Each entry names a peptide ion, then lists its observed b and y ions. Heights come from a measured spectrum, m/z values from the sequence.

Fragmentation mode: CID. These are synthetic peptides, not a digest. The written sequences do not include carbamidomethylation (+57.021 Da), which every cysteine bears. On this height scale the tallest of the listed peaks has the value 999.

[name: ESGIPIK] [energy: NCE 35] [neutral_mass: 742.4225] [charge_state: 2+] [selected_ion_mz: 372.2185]
mass         abundance    annotation
614.387      1            y6
597.324      1            b6
527.355      12           y5
470.334      2            y4
387.187      3            b4
357.250      999          y3
274.103      1            b3
264.181      1            y5²⁺
260.197      4            y2
217.082      2            b2
147.113      9            y1
$$$$

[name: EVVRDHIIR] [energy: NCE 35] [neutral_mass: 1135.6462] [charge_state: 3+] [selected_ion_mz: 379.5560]
mass         abundance    annotation
736.374      23           b6
653.373      13           y5
599.315      44           b5
538.346      25           y4
504.309      65           y8²⁺
484.288      7            b4
481.775      11           b8²⁺
454.775      999          y7²⁺
425.233      50           b7²⁺
405.241      190          y6²⁺
401.287      581          y3
328.187      6            b3
327.190      29           y5²⁺
300.161      3            b5²⁺
288.203      451          y2
269.677      608          y4²⁺
242.648      1            b4²⁺
229.118      60           b2
201.147      220          y3²⁺
175.119      46           y1
$$$$

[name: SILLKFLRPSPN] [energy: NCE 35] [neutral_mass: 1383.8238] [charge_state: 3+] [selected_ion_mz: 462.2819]
mass         abundance    annotation
958.547      1            y8
830.452      3            y7
815.539      1            b7
702.455      3            b6
683.383      4            y6
649.403      4            y11²⁺
626.892      41           b11²⁺
592.861      999          y10²⁺
578.366      91           b10²⁺
570.299      13           y5
555.386      3            b5
536.319      74           y9²⁺
534.850      2            b9²⁺
486.324      105          b8²⁺
479.777      25           y8²⁺
427.292      11           b4
415.730      11           y7²⁺
414.198      32           y4
408.273      6            b7²⁺
351.731      1            b6²⁺
342.195      1            y6²⁺
317.146      2            y3
314.207      18           b3
278.197      1            b5²⁺
230.114      25           y2
201.123      123          b2
133.061      2            y1
$$$$

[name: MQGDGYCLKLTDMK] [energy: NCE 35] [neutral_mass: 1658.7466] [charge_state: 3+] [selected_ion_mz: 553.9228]
mass         abundance    annotation
1382.608     1            b12
1343.633     1            y11
1228.606     1            y10
1166.533     1            b10
1053.449     4            b9
1008.522     5            y8
925.354      7            b8
848.491      5            y7
812.270      3            b7
764.860      180          y13²⁺
757.328      33           b13²⁺
735.407      9            y6
700.831      999          y12²⁺
691.808      485          b12²⁺
672.320      41           y11²⁺
652.240      9            b6
634.294      8            b11²⁺
614.807      49           y10²⁺
607.312      13           y5
586.296      9            y9²⁺
527.228      15           b9²⁺
504.764      51           y8²⁺
494.228      11           y4
489.176      9            b5
432.155      20           b4
393.180      4            y3
368.207      2            y6²⁺
317.128      8            b3
304.160      2            y5²⁺
278.153      198          y2
260.106      96           b2
197.094      1            y3²⁺
$$$$

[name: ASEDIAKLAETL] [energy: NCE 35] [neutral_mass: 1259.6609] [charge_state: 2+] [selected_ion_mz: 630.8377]
mass         abundance    annotation
1189.631     2            y11
1129.573     113          b11
1102.599     15           y10
1028.526     719          b10
973.556      97           y9
899.483      889          b9
858.529      87           y8
828.446      231          b8
745.445      651          y7
715.362      151          b7
674.408      345          y6
595.319      48           y11²⁺
587.267      414          b6
565.290      999          b11²⁺
551.803      139          y10²⁺
546.313      186          y5
516.230      395          b5
514.767      61           b10²⁺
487.282      6            y9²⁺
450.245      22           b9²⁺
433.229      85           y4
403.146      93           b4
373.226      9            y7²⁺
362.192      259          y3
358.185      18           b7²⁺
288.119      30           b3
233.150      318          y2
$$$$

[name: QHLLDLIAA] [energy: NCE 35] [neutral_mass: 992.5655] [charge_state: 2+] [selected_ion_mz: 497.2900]
mass         abundance    annotation
904.525      13           b8
833.488      386          b7
728.455      2            y7
720.404      75           b6
615.371      2            y6
607.320      11           b5
502.287      1            y5
492.293      1            b4
452.766      999          b8²⁺
433.261      1            y8²⁺
417.248      220          b7²⁺
387.260      8            y4
379.209      4            b3
360.706      5            b6²⁺
304.164      1            b5²⁺
274.176      22           y3
266.125      1            b2
246.650      1            b4²⁺
161.092      99           y2
$$$$

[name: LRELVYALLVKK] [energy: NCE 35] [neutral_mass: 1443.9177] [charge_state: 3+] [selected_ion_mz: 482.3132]
mass         abundance    annotation
1331.841     2            y11
1170.724     88           b10
1071.656     55           b9
958.572      198          b8
933.613      6            y8
845.488      536          b7
834.545      336          y7
774.451      346          b6
671.481      666          y6
666.424      10           y11²⁺
649.913      23           b11²⁺
611.388      999          b5
600.444      846          y5
588.374      18           y10²⁺
585.866      36           b10²⁺
536.332      108          b9²⁺
523.852      8            y9²⁺
512.319      327          b4
487.360      413          y4
467.310      42           y8²⁺
423.248      194          b7²⁺
417.776      491          y7²⁺
399.235      63           b3
387.729      74           b6²⁺
374.276      878          y3
336.244      203          y6²⁺
306.197      21           b5²⁺
300.726      216          y5²⁺
275.208      120          y2
270.192      34           b2
244.184      58           y4²⁺
200.121      2            b3²⁺
147.113      51           y1
$$$$

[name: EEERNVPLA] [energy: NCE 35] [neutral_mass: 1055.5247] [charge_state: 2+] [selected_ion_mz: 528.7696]
mass         abundance    annotation
967.484      4            b8
927.489      1            y8
854.400      2            b7
798.447      26           y7
757.348      725          b6
669.404      14           y6
658.279      7            b5
544.236      6            b4
513.303      13           y5
484.246      547          b8²⁺
464.248      7            y8²⁺
427.704      169          b7²⁺
399.260      18           y4
388.135      4            b3
379.177      16           b6²⁺
335.206      1            y6²⁺
300.192      999          y3
272.622      1            b4²⁺
259.092      10           b2
203.139      18           y2
$$$$

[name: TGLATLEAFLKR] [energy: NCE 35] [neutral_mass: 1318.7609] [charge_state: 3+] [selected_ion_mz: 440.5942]
mass         abundance    annotation
1017.562     1            b10
977.578      1            y8
904.477      1            b9
876.530      4            y7
763.446      16           y6
757.409      2            b8
686.372      5            b7
634.404      34           y5
609.864      307          y11²⁺
581.353      720          y10²⁺
563.366      18           y4
557.329      4            b6
524.811      999          y9²⁺
489.293      367          y8²⁺
444.245      1            b5
438.769      1            y7²⁺
416.298      22           y3
382.227      148          y6²⁺
343.198      51           b4
317.705      95           y5²⁺
303.214      7            y2
282.187      9            y4²⁺
272.160      136          b3
175.119      10           y1
159.076      92           b2
$$$$

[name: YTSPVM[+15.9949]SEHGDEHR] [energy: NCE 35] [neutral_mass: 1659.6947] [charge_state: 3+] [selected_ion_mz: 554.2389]
mass         abundance    annotation
1220.489     1            b11
966.402      2            y8
911.382      2            b8
879.370      1            y7
750.328      9            y6
743.799      3            b13²⁺
698.799      999          y12²⁺
695.307      4            b6
675.269      17           b12²⁺
655.283      308          y11²⁺
613.269      6            y5
606.757      9            y10²⁺
557.223      1            y9²⁺
556.247      1            y4
548.271      178          b5
524.724      5            b9²⁺
483.705      3            y8²⁺
449.203      2            b4
441.220      11           y3
440.189      3            y7²⁺
375.668      6            y6²⁺
352.150      7            b3
312.178      21           y2
307.138      2            y5²⁺
265.118      109          b2
221.114      1            y3²⁺
175.119      8            y1
$$$$

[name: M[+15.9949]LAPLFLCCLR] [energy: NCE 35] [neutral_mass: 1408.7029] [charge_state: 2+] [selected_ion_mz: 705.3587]
mass         abundance    annotation
1262.675     2            y10
1235.599     22           b10
1149.591     125          y9
1122.514     6            b9
1078.554     999          y8
981.501      11           y7
962.484      20           b8
868.417      95           y6
802.453      58           b7
721.348      87           y5
689.369      63           b6
608.264      98           y4
575.299      169          y9²⁺
542.301      50           b5
539.780      134          y8²⁺
491.254      3            y7²⁺
448.234      30           y3
429.217      5            b4
361.178      1            y5²⁺
332.164      337          b3
288.203      9            y2
261.127      223          b2
$$$$

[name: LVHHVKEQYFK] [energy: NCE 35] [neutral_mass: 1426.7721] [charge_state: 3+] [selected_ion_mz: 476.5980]
mass         abundance    annotation
1078.568     14           y8
971.542      1            b8
941.509      52           y7
843.484      19           b7
842.441      37           y6
714.441      103          b6
714.346      103          y5
657.851      286          y10²⁺
641.341      67           b10²⁺
608.317      999          y9²⁺
586.346      76           b5
585.303      56           y4
567.806      29           b9²⁺
539.788      280          y8²⁺
487.278      29           b4
486.275      8            b8²⁺
471.258      6            y7²⁺
457.245      69           y3
422.245      93           b7²⁺
421.724      93           y6²⁺
357.724      43           b6²⁺
357.676      43           y5²⁺
350.219      75           b3
294.181      22           y2
293.677      5            b5²⁺
293.155      5            y4²⁺
244.142      31           b4²⁺
229.126      4            y3²⁺
213.160      67           b2
147.113      16           y1
$$$$

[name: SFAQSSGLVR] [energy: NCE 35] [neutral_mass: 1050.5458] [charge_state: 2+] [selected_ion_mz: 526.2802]
mass         abundance    annotation
964.521      1            y9
877.441      149          b9
817.453      999          y8
778.373      101          b8
746.416      530          y7
665.289      35           b7
618.357      972          y6
608.267      112          b6
531.325      168          y5
521.235      9            b5
482.764      65           y9²⁺
444.293      377          y4
434.203      271          b4
409.230      404          y8²⁺
387.271      69           y3
373.711      65           y7²⁺
309.682      1            y6²⁺
306.145      272          b3
274.187      182          y2
266.166      1            y5²⁺
235.108      447          b2
175.119      90           y1
$$$$